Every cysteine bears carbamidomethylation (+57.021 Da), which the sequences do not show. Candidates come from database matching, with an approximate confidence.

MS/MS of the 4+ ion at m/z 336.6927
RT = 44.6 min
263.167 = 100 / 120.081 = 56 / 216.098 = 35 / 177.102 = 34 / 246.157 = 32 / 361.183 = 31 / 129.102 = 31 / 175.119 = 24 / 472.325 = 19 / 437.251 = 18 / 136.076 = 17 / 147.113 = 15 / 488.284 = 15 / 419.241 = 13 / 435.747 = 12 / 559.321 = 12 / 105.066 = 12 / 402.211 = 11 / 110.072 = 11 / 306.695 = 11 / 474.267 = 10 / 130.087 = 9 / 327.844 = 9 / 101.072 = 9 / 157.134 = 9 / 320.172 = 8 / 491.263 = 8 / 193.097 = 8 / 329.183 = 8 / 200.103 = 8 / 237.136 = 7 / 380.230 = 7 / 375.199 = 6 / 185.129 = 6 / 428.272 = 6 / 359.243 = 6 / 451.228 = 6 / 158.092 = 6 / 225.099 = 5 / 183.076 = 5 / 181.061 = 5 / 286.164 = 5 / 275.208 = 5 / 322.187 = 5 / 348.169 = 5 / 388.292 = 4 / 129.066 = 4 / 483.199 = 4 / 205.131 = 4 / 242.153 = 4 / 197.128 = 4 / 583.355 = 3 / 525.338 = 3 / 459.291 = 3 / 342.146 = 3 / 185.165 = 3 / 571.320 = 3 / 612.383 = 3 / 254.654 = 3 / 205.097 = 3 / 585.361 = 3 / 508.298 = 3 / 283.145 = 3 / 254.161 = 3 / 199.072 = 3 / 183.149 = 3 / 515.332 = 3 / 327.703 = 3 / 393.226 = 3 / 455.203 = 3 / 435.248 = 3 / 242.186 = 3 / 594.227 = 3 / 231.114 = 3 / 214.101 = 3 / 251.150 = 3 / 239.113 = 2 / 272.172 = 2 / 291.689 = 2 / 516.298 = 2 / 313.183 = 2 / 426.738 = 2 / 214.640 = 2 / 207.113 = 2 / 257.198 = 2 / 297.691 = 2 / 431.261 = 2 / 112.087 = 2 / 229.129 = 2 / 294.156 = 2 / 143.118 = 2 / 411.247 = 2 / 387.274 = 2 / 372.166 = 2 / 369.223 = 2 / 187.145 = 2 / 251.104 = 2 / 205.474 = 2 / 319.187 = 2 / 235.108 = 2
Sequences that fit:
1) SQLQQFSHIKK (confident)
Elemental formula: C60H98N18O17
Calculated monoisotopic mass: 1342.7357 Da
Mass error: +4.4 ppm
Intensity explained: 27%
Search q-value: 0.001
Taxon: Homo sapiens
Neutral mass: 1342.742 Da
Peak identities: 101.072 imm. Q, 110.072 imm. H, 120.081 imm. F, 129.102 y_1-H2O+, 130.087 y_1-NH3+, 147.113 y_1+, 199.072 b_2-NH3+, 216.098 b_2+, 257.198 y_2-H2O+, 275.208 y_2+, 297.691 y_5-H2O++, 306.695 y_5++, 329.183 b_3+, 372.166 internal FSH, 380.230 y_6++, 388.292 y_3+, 435.747 y_7-NH3++, 612.383 y_5+

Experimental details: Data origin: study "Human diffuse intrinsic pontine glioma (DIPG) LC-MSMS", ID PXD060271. This one is from Homo sapiens. Digestion was done with trypsin. MS instrument: Q Exactive HF | fragmentation: HCD.